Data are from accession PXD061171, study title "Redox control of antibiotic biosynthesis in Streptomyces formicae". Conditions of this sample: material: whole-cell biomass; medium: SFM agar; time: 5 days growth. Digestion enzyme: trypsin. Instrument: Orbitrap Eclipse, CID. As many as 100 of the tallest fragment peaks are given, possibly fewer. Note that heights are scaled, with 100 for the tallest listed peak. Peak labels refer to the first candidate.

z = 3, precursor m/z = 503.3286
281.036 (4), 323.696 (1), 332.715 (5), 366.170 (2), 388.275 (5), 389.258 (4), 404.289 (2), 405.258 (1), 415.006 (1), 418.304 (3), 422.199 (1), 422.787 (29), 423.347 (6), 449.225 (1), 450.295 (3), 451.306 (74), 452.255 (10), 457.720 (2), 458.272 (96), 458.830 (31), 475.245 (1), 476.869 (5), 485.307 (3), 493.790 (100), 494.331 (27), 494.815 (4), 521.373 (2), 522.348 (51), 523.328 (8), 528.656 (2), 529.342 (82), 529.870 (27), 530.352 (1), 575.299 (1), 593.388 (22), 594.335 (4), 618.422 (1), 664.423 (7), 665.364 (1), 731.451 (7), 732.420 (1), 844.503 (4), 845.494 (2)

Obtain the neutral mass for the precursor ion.
The value is 1506.964 Da, the product of (m/z − 1.00728) and 3.

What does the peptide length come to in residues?
9 residues in total.

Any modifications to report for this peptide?
Yes, modified as follows: a TMTpro tag on the N-terminus and a TMTpro tag on K9.

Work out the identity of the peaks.
y1	451.306
y2	522.348
y3	593.388
y4	664.423
y4++	332.715
y5++	389.258
b4	731.451

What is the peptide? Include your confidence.
(+304.21)-ALEIIAAAK(+304.21)
Estimated probability: 99%

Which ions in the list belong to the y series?
y1, y2, y3, y4 and y5.

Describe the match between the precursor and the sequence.
The deviation from the calculated m/z of 503.3283 is +0.6 ppm.

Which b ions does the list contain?
b4.